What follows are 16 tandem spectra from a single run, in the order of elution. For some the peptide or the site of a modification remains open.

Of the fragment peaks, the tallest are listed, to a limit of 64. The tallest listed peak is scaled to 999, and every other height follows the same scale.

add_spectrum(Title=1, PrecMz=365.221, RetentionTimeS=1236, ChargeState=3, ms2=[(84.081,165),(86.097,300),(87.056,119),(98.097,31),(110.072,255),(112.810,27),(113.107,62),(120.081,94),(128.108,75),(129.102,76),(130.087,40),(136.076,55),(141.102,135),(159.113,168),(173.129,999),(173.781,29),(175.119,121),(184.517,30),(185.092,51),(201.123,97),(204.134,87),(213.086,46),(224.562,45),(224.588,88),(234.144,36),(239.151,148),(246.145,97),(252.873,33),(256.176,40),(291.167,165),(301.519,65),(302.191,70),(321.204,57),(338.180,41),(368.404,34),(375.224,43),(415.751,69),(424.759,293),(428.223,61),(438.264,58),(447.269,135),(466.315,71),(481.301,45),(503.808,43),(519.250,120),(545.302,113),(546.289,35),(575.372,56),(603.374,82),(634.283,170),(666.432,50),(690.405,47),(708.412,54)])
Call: SLVRPLH(+57.02)SK
Confidence in the match: outside chance
Runners-up: SLVRPLHSK(+57.02), outside chance
Peak assignments, assuming the first:
m/z 84.081: imm(K-NH3)
m/z 86.097: imm(L/I)
m/z 110.072: imm(H)
m/z 129.102: y1-H2O
m/z 130.087: y1-NH3
m/z 173.129: a2
m/z 201.123: b2
m/z 234.144: y2
m/z 428.223: y3
m/z 438.264: y7-H2O(2+)
m/z 447.269: y7(2+)
m/z 466.315: LVRP internal
m/z 503.808: y8(2+)
m/z 666.432: b6

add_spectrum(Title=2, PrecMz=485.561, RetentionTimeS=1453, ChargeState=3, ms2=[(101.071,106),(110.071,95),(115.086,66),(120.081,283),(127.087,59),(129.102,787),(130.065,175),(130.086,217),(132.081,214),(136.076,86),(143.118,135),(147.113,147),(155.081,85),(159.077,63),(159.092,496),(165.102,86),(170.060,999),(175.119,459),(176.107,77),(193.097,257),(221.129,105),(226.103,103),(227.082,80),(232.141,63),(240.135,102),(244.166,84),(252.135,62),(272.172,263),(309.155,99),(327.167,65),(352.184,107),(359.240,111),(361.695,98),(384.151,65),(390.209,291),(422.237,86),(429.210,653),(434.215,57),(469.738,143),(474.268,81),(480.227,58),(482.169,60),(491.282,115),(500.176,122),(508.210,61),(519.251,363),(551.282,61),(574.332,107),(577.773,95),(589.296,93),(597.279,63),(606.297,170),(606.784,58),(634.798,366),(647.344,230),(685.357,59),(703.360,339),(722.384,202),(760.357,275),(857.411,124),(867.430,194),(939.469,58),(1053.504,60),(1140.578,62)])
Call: WGGTDAYK(+57.02)ESQR
Confidence in the match: outside chance
Peak assignments:
m/z 101.071: imm(Q)
m/z 136.076: imm(Y)
m/z 159.092: imm(W)
m/z 175.119: y1
m/z 390.209: y3
m/z 434.215: y6(2+)
m/z 469.738: y7(2+)
m/z 519.251: y4
m/z 577.773: y9(2+)
m/z 597.279: y10-H2O(2+)
m/z 634.798: y11(2+)
m/z 867.430: y6
m/z 1053.504: y8

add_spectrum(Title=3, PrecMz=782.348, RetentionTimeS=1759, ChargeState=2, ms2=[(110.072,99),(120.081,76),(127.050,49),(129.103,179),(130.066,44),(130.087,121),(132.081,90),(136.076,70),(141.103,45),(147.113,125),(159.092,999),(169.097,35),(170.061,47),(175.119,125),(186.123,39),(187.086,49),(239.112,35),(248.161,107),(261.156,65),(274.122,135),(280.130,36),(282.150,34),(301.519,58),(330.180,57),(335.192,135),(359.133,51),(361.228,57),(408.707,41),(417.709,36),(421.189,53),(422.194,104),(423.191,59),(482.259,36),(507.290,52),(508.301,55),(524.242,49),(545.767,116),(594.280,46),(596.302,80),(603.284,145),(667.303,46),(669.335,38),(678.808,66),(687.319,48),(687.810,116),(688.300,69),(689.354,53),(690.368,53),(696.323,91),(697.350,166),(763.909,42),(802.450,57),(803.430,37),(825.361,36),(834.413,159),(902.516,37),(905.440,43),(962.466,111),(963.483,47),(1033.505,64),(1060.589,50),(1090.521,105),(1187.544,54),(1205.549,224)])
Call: GDWN(+0.98)GAGAHTNFSTK
Confidence in the match: probable
Modified residues: deamidation on N4 | Chemical formula: C67H94N20O24 | Species: Streptomyces peucetius | Order not fixed by the main ion series: G1-D2
Peak assignments:
m/z 110.072: imm(H)
m/z 120.081: imm(F)
m/z 129.103: y1-H2O
m/z 130.087: y1-NH3
m/z 147.113: y1
m/z 159.092: imm(W)
m/z 239.112: HT internal
m/z 248.161: y2
m/z 335.192: y3
m/z 359.133: b3
m/z 408.707: y7-H2O(2+)
m/z 417.709: y7(2+)
m/z 482.259: y4
m/z 545.767: y11(2+)
m/z 594.280: y12-H2O(2+)
m/z 596.302: y5
m/z 603.284: y12(2+)
m/z 687.319: y13-H2O(2+)
m/z 687.810: y13-NH3(2+)
m/z 696.323: y13(2+)
m/z 697.350: y6
m/z 834.413: y7
m/z 905.440: y8
m/z 962.466: y9
m/z 1033.505: y10
m/z 1090.521: y11
m/z 1187.544: y12-H2O
m/z 1205.549: y12

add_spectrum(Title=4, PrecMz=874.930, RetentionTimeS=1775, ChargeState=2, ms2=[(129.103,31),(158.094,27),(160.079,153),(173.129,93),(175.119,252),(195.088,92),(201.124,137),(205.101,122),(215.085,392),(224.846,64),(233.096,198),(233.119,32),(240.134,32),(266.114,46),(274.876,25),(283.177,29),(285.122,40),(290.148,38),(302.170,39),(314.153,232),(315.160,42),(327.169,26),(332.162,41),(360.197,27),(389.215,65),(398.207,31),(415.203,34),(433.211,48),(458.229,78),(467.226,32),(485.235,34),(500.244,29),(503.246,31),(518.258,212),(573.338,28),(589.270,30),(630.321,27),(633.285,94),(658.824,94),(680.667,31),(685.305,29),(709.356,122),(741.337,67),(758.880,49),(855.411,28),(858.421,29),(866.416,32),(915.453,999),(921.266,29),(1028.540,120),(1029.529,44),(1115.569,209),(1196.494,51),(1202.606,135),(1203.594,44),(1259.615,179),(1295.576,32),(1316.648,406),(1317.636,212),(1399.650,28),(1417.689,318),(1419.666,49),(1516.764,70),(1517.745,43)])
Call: MTVTGGSSLPK(+57.02)DEVDR
Confidence in the match: favoured
Peak assignments:
m/z 158.094: y1-NH3
m/z 173.129: TV-CO internal
m/z 175.119: y1
m/z 201.124: TV internal
m/z 205.101: a2
m/z 215.085: b2-H2O
m/z 233.096: b2
m/z 283.177: PK(+57.02) internal
m/z 290.148: y2
m/z 302.170: TVT internal
m/z 314.153: b3-H2O
m/z 332.162: b3
m/z 389.215: y3
m/z 398.207: PK(+57.02)D internal
m/z 415.203: b4-H2O
m/z 433.211: b4
m/z 500.244: y4-H2O
m/z 518.258: y4
m/z 630.321: y11(2+)
m/z 633.285: y5
m/z 658.824: y12(2+)
m/z 709.356: y13(2+)
m/z 741.337: PK(+57.02)DEVD internal
m/z 758.880: y14(2+)
m/z 866.416: precursor-NH3(2+)
m/z 915.453: y7
m/z 1028.540: y8
m/z 1115.569: y9
m/z 1202.606: y10
m/z 1259.615: y11
m/z 1316.648: y12
m/z 1417.689: y13
m/z 1516.764: y14

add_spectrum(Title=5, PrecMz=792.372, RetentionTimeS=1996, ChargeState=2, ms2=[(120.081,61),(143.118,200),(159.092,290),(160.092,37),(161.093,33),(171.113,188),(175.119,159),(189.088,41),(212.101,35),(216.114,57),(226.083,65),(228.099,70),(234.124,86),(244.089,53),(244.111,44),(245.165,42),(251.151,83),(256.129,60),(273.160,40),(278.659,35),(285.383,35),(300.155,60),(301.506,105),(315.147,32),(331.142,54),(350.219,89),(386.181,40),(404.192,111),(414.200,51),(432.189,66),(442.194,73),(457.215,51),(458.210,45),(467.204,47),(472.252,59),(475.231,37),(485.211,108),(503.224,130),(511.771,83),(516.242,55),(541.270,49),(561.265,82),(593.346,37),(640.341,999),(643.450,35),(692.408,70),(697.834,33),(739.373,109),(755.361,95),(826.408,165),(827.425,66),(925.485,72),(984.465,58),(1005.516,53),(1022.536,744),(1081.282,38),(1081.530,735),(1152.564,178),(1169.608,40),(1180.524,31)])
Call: TSGWAPSAADPAPAER
Confidence in the match: probable
Modified residues: none | Chemical formula: C68H102N20O24 | Order not fixed by the main ion series: T1-S2, G3-W4, S7-A8, P11-A12, P13-E15
Peak assignments:
m/z 159.092: imm(W)
m/z 161.093: a2
m/z 175.119: y1
m/z 189.088: b2
m/z 228.099: b3-H2O
m/z 256.129: APS internal
m/z 315.147: GWA internal
m/z 331.142: SGW internal
m/z 404.192: a4
m/z 432.189: b4
m/z 442.194: PSAAD internal
m/z 472.252: y4
m/z 475.231: a5
m/z 485.211: b5-H2O
m/z 503.224: b5
m/z 541.270: y11(2+)
m/z 640.341: y6
m/z 755.361: y7
m/z 826.408: y8
m/z 984.465: y10
m/z 1081.530: y11
m/z 1152.564: y12

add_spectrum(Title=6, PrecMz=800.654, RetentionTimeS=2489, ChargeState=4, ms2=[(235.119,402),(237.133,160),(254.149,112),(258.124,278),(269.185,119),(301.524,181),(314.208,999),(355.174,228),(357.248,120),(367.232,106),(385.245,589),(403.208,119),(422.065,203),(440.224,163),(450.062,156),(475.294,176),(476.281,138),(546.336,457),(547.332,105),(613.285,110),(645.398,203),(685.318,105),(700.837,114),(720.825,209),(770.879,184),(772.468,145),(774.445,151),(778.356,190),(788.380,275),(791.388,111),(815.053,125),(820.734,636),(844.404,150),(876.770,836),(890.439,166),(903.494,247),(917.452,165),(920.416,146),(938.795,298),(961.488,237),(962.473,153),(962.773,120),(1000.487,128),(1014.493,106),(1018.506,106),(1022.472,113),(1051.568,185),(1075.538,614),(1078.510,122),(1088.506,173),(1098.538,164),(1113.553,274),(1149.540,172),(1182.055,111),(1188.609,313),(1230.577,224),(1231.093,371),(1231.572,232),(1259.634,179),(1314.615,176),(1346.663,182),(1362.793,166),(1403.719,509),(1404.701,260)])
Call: SIIAWPAPHAQN(+0.98)TEAAHGSALGDEEVAATKR
Confidence in the match: uncertain
Runners-up: SIIAWPAPHAQNTEAAHGSALGDEEVAATKR at M+1, outside chance
Species: Streptomyces peucetius
Peak assignments, assuming the first:
m/z 314.208: b3
m/z 355.174: AWP internal
m/z 357.248: a4
m/z 367.232: b4-H2O
m/z 385.245: b4
m/z 403.208: PAPH internal
m/z 475.294: y4
m/z 546.336: y5
m/z 645.398: y6
m/z 770.879: y15(2+)
m/z 774.445: y7
m/z 890.439: b17-NH3(2+)
m/z 903.494: y8
m/z 1000.487: y29(3+)
m/z 1014.493: y20(2+)
m/z 1018.506: y9
m/z 1075.538: y10
m/z 1078.510: y21(2+)
m/z 1188.609: y11
m/z 1231.093: y24(2+)
m/z 1403.719: y14

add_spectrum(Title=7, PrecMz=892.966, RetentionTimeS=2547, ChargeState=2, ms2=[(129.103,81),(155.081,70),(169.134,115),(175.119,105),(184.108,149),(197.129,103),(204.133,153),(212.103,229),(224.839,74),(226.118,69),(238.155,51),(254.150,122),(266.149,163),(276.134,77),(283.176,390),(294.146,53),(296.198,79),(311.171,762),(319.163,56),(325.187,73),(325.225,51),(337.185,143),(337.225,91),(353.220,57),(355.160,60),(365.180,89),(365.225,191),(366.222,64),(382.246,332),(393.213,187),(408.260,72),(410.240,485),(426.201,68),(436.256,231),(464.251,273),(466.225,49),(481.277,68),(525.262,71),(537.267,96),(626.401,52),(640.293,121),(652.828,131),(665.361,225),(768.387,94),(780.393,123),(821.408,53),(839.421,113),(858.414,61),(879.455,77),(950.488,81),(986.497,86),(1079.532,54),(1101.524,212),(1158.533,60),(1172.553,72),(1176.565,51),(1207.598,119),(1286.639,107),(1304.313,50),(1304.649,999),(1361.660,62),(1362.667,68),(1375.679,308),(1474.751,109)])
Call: (+57.02)-GPVVAPGAEAVDKAFDGK
Confidence in the match: favoured
Peak assignments:
m/z 129.103: y1-H2O
m/z 155.081: PG internal
m/z 169.134: PV-CO internal
m/z 184.108: a2
m/z 197.129: PV internal
m/z 204.133: y2
m/z 212.103: b2
m/z 226.118: APG internal
m/z 283.176: a3
m/z 296.198: PVV internal
m/z 311.171: b3
m/z 319.163: y3
m/z 325.187: VAPG internal
m/z 355.160: PGAE internal
m/z 382.246: a4
m/z 410.240: b4
m/z 426.201: PGAEA internal
m/z 466.225: y4
m/z 481.277: b5
m/z 525.262: PGAEAV internal
m/z 537.267: y5
m/z 652.828: y13(2+)
m/z 665.361: y6
m/z 780.393: y7
m/z 879.455: y8
m/z 950.488: y9
m/z 1079.532: y10
m/z 1207.598: y12
m/z 1286.639: y13-H2O
m/z 1304.649: y13
m/z 1375.679: y14
m/z 1474.751: y15

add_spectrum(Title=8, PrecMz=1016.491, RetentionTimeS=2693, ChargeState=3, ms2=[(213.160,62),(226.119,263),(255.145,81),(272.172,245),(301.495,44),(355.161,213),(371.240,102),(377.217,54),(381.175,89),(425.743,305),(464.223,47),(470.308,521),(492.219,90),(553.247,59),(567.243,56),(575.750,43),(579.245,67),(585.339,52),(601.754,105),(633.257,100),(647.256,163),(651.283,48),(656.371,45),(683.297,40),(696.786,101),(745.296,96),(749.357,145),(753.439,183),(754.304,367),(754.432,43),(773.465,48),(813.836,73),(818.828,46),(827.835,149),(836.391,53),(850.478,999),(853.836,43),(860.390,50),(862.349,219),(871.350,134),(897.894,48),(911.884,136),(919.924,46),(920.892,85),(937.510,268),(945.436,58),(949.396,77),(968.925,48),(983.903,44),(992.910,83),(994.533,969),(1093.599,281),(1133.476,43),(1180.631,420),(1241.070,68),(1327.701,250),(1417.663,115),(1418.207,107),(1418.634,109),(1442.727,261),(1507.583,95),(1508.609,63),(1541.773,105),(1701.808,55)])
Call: VIPQEHSGISC(+57.02)HC(+57.02)VDFSVGSPPADVVPR at M+1
Confidence in the match: secure
Modified residues: carbamidomethylation on C11 and carbamidomethylation on C13 | Chemical formula: C131H204N38O42S2 | Order not fixed by the main ion series: V1-I2, P3-V14, P27-R28
Peak assignments:
m/z 213.160: b2
m/z 226.119: PQ internal
m/z 255.145: y2-NH3
m/z 272.172: y2
m/z 355.161: PQE internal
m/z 371.240: y3
m/z 377.217: y7(2+)
m/z 381.175: PPAD internal
m/z 425.743: y8(2+)
m/z 470.308: y4
m/z 492.219: PQEH internal
m/z 585.339: y5
m/z 656.371: y6
m/z 850.478: y8
m/z 860.390: b15(2+)
m/z 937.510: y9
m/z 945.436: y26(3+)
m/z 968.925: b17-NH3(2+)
m/z 994.533: y10
m/z 1093.599: y11
m/z 1180.631: y12
m/z 1327.701: y13
m/z 1417.663: y26(2+)
m/z 1442.727: y14

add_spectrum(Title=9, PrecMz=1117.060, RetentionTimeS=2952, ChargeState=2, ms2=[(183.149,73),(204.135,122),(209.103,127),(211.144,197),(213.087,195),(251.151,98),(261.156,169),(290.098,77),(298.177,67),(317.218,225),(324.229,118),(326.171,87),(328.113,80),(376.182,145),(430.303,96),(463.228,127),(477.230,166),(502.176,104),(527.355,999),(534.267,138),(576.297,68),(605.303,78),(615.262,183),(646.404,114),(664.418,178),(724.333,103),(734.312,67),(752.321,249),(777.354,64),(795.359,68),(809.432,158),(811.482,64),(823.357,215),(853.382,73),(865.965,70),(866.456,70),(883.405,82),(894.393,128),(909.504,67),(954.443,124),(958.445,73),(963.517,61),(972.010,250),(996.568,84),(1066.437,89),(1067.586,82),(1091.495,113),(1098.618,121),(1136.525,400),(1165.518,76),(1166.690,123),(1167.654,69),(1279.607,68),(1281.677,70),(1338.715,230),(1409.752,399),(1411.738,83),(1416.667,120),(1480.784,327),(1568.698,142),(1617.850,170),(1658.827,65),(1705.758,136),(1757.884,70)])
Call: SSDPDIHAAGDVANAFHPLLGK at M+1
Confidence in the match: secure
Modified residues: none | Chemical formula: C98H150N28O32 | Order not fixed by the main ion series: S1-D3, P4-D5, N14-A15, G21-K22
Peak assignments:
m/z 183.149: PL-CO internal
m/z 204.135: y2
m/z 209.103: HA internal
m/z 211.144: PL internal
m/z 213.087: DP internal
m/z 251.151: IH internal
m/z 290.098: b3
m/z 317.218: y3
m/z 324.229: PLL internal
m/z 326.171: PDI internal
m/z 328.113: DPD internal
m/z 430.303: y4
m/z 463.228: PDIH internal
m/z 502.176: b5
m/z 527.355: y5
m/z 534.267: PDIHA internal
m/z 605.303: PDIHAA internal
m/z 615.262: b6
m/z 664.418: y6
m/z 734.312: b7-H2O
m/z 752.321: b7
m/z 795.359: a8
m/z 809.432: y16(2+)
m/z 811.482: y7
m/z 823.357: b8
m/z 853.382: b17(2+)
m/z 865.965: y17(2+)
m/z 894.393: b9
m/z 958.445: b19(2+)
m/z 972.010: y19(2+)
m/z 996.568: y9
m/z 1066.437: b11
m/z 1067.586: y10
m/z 1165.518: b12
m/z 1281.677: y12
m/z 1338.715: y13
m/z 1409.752: y14
m/z 1480.784: y15
m/z 1568.698: b16
m/z 1617.850: y16
m/z 1705.758: b17

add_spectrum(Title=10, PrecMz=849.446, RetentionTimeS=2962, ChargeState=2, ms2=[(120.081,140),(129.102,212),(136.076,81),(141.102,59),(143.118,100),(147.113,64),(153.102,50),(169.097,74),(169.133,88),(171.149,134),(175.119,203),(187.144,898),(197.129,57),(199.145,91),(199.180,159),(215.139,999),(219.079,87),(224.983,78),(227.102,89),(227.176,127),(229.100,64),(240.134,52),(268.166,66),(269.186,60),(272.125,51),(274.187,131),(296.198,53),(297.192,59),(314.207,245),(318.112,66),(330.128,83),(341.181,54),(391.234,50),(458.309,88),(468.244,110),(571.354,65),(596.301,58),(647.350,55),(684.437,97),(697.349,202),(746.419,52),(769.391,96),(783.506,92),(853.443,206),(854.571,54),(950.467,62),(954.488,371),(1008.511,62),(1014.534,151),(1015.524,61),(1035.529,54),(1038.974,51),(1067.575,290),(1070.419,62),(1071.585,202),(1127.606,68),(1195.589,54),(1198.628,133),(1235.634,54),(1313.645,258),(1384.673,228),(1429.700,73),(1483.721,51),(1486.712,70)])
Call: TLVAN(+0.98)MITGVTQGYTK
Confidence in the match: secure
Modified residues: deamidation on N5 | Chemical formula: C74H124N18O25S | Species: Streptomyces peucetius | Order not fixed by the main ion series: T1-L2, N5-M6, G9-V10, G13-T15
Peak assignments:
m/z 129.102: y1-H2O
m/z 136.076: imm(Y)
m/z 147.113: y1
m/z 187.144: a2
m/z 197.129: b2-H2O
m/z 215.139: b2
m/z 296.198: b3-H2O
m/z 314.207: b3
m/z 318.112: AN(+0.98)M internal
m/z 468.244: y4
m/z 596.301: y5
m/z 697.349: y6
m/z 853.443: y8
m/z 954.488: y9
m/z 1067.575: y10
m/z 1313.645: y12
m/z 1384.673: y13

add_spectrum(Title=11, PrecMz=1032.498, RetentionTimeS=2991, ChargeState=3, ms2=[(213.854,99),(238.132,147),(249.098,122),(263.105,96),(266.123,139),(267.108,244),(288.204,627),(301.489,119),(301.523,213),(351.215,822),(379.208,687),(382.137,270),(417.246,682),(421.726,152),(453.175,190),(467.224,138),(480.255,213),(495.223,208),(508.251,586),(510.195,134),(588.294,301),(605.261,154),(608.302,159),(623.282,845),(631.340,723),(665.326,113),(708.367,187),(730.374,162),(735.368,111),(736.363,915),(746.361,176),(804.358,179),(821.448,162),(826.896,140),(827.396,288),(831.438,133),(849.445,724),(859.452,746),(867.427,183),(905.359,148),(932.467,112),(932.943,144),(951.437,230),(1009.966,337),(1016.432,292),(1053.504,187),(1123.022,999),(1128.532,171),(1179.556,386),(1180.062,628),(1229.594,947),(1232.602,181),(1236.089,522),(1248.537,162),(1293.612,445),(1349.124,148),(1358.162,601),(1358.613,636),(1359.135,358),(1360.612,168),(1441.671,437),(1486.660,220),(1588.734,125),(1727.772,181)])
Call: LGAHEDILPEERYEPDTGPDLDVDELR at M+2
Confidence in the match: secure
Modified residues: none | Chemical formula: C133H205N35O50 | Order not fixed by the main ion series: L1-A3, P9-E10, E11-E14, P15-D16, T17-D20, V23-D24, L26-R27
Peak assignments:
m/z 249.098: HE-H2O internal
m/z 266.123: GAH internal
m/z 267.108: HE internal
m/z 288.204: y2
m/z 351.215: a4
m/z 379.208: b4
m/z 382.137: HED internal
m/z 417.246: y3
m/z 453.175: AHED internal
m/z 480.255: a5
m/z 495.223: HEDI internal
m/z 508.251: b5
m/z 605.261: b6-H2O
m/z 623.282: b6
m/z 631.340: y5
m/z 708.367: a7
m/z 736.363: b7
m/z 746.361: y6
m/z 821.448: a8
m/z 826.896: b14(2+)
m/z 827.396: b14(2+) isotope
m/z 831.438: b8-H2O
m/z 849.445: b8
m/z 859.452: y7
m/z 932.943: b16(2+)
m/z 951.437: y24(3+)
m/z 1009.966: y17(2+)
m/z 1053.504: y9-H2O
m/z 1123.022: y19(2+)
m/z 1179.556: y20(2+)
m/z 1180.062: y20(2+) isotope
m/z 1229.594: y11
m/z 1236.089: y21(2+)
m/z 1293.612: y22(2+)
m/z 1349.124: y23-H2O(2+)
m/z 1441.671: y13

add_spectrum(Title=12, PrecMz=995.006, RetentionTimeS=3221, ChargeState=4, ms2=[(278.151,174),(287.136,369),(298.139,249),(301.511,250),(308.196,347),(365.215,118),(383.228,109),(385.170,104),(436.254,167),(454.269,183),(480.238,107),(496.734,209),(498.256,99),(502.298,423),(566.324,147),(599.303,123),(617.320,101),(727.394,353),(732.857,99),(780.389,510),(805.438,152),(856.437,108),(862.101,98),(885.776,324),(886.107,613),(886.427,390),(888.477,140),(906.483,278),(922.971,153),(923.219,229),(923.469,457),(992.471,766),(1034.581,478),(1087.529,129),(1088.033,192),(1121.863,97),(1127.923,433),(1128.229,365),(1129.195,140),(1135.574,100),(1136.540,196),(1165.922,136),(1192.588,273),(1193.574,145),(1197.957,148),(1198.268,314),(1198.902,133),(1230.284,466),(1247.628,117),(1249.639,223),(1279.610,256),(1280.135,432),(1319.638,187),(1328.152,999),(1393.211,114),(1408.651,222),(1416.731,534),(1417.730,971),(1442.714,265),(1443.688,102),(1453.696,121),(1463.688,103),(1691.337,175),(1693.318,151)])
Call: GQTPPIPEASITKPPSAELRPGQVDTDSLPDYDVLDR at M+2
Confidence in the match: favoured
Runners-up: GQ(+0.98)TPPIPEASITKPPSAELRPGQVDTDSLPDYDVLDR at M+1, outside chance
Species: Streptomyces peucetius
Peak assignments, assuming the first:
m/z 287.136: b3
m/z 298.139: PEA internal
m/z 308.196: PPI internal
m/z 385.170: PEAS internal
m/z 496.734: y8(2+)
m/z 498.256: PEASI internal
m/z 502.298: y4
m/z 599.303: y5-H2O
m/z 617.320: y5
m/z 780.389: y6
m/z 856.437: b25(3+)
m/z 885.776: y24(3+)
m/z 886.107: y24(3+) isotope
m/z 922.971: y34(4+)
m/z 923.219: y34(4+) isotope
m/z 923.469: y34(4+) 2nd isotope
m/z 992.471: y8
m/z 1087.529: y19(2+)
m/z 1088.033: y19(2+) isotope
m/z 1192.588: y10
m/z 1197.957: y33(3+)
m/z 1230.284: y34(3+)
m/z 1279.610: y23(2+)
m/z 1319.638: y24-NH3(2+)
m/z 1328.152: y24(2+)
m/z 1408.651: y12
m/z 1442.714: y26(2+)
m/z 1691.337: y31(2+)

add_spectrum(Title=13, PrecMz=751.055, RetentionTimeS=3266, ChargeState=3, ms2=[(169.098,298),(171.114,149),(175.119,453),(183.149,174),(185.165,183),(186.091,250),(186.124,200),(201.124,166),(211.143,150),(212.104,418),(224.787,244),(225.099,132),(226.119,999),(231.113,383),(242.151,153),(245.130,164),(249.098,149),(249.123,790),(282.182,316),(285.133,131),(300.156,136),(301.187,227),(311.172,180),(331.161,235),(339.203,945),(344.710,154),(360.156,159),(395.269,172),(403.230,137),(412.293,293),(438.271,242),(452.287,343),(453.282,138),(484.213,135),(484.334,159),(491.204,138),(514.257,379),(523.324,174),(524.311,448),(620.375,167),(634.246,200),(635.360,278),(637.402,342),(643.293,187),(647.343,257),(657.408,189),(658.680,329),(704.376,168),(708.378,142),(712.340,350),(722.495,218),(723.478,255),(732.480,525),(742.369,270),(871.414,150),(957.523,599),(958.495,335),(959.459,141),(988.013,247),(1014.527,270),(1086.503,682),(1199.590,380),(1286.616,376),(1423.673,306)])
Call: EFPQLVIHSLGASEVEHMAR at M+1
Confidence in the match: probable
Modified residues: none | Chemical formula: C99H156N28O30S | Species: Streptomyces peucetius | Order not fixed by the main ion series: E1-F2, P3-I7, G11-S13, H17-A19
Peak assignments:
m/z 175.119: y1
m/z 242.151: LGA internal
m/z 249.123: a2
m/z 339.203: PQL internal
m/z 438.271: PQLV internal
m/z 484.213: b4-H2O
m/z 514.257: y4
m/z 643.293: y5
m/z 658.680: y18(3+)
m/z 712.340: y13(2+)
m/z 742.369: y6
m/z 871.414: y7
m/z 1086.503: y10
m/z 1199.590: y11
m/z 1286.616: y12
m/z 1423.673: y13

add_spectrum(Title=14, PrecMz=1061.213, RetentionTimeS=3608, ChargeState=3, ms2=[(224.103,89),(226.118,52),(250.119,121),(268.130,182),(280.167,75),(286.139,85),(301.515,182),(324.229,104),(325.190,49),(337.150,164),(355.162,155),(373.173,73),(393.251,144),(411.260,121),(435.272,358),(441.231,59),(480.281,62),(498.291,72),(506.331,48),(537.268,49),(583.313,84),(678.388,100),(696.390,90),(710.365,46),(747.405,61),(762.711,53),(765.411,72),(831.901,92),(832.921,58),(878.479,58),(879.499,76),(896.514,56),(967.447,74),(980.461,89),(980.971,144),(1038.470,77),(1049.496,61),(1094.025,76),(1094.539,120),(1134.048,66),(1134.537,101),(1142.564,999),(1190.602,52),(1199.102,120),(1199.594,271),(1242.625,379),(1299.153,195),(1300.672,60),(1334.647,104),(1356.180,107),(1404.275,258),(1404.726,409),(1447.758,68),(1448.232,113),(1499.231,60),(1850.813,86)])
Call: SPTSPLLSLPGAVPAEGRDEGVAAHYGDLFR at M+2
Confidence in the match: probable
Modified residues: none | Chemical formula: C141H219N39O45 | Species: Streptomyces peucetius | Order not fixed by the main ion series: S1-T3, P5-L6, G11-V13, P14-E16, G17-D19, E20-V22, A23-D28, L29-R31
Peak assignments:
m/z 226.118: PGA internal
m/z 268.130: b3-H2O
m/z 286.139: b3
m/z 324.229: PLL internal
m/z 355.162: b4-H2O
m/z 373.173: b4
m/z 411.260: SPLL internal
m/z 435.272: y3
m/z 583.313: b6
m/z 678.388: b7-H2O
m/z 696.390: b7
m/z 765.411: b8-H2O
m/z 831.901: y15(2+)
m/z 896.514: b9
m/z 980.461: y18(2+)
m/z 980.971: y18(2+) isotope
m/z 1049.496: y9
m/z 1094.025: y21(2+)
m/z 1134.048: y22-NH3(2+)
m/z 1142.564: y22(2+)
m/z 1190.602: y23-NH3(2+)
m/z 1199.102: y23(2+)
m/z 1199.594: y23(2+) isotope
m/z 1242.625: y24(2+)
m/z 1299.153: y25(2+)
m/z 1334.647: y12
m/z 1447.758: y28(2+)

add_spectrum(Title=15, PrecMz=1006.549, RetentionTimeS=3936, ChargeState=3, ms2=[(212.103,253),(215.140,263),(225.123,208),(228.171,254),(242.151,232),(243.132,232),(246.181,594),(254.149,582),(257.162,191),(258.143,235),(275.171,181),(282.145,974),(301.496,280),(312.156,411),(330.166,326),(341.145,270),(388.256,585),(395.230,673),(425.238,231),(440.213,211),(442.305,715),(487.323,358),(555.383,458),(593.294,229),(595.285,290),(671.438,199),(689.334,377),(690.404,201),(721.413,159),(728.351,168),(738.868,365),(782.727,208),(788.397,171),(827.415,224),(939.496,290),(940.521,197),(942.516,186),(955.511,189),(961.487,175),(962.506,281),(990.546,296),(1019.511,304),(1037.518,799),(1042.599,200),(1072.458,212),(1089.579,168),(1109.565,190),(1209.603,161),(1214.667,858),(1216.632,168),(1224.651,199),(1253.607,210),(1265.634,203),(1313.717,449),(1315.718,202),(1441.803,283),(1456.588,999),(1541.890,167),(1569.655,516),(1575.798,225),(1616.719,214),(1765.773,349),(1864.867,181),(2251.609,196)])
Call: ELSIKHDVDPNEVVKVGDEIEALVLQK at M+1
Confidence in the match: secure
Modified residues: none | Chemical formula: C133H222N34O45 | Species: Streptomyces peucetius | Order not fixed by the main ion series: E1-L2, I4-D9, P10-E12, G17-D18, E19-E21, A22-L23, Q26-K27
Peak assignments:
m/z 215.140: a2
m/z 225.123: b2-H2O
m/z 243.132: b2
m/z 258.143: y2-NH3
m/z 275.171: y2
m/z 312.156: b3-H2O
m/z 330.166: b3
m/z 341.145: PNE internal
m/z 388.256: y3
m/z 425.238: b4-H2O
m/z 440.213: PNEV internal
m/z 487.323: y4
m/z 671.438: y6
m/z 689.334: b12(2+)
m/z 690.404: b6-H2O
m/z 721.413: y13(2+)
m/z 738.868: b13(2+)
m/z 788.397: b14(2+)
m/z 990.546: y18(2+)
m/z 1019.511: b9-H2O
m/z 1037.518: b9
m/z 1042.599: y9
m/z 1214.667: y11
m/z 1265.634: b23(2+)
m/z 1313.717: y12
m/z 1441.803: y13
m/z 1575.798: b14

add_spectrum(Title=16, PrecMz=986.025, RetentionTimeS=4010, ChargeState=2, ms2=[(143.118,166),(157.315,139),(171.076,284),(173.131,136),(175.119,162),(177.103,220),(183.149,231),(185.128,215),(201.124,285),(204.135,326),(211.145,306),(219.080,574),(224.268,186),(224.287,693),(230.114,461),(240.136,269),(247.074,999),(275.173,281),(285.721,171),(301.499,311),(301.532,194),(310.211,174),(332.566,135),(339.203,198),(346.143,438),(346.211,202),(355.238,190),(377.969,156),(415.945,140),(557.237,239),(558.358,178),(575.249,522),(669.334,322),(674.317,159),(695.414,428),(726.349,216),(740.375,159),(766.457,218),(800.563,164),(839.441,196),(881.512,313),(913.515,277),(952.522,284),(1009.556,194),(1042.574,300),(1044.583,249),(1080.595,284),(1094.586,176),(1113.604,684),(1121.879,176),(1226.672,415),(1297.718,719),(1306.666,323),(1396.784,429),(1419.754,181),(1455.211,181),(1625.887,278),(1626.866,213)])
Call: no confident match

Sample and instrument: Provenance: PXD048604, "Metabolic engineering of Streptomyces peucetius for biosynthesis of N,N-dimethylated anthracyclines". The sample was taken from Streptomyces peucetius subsp. caesius. The protease used was trypsin. Instrument = Q Exactive HF; fragmentation = HCD.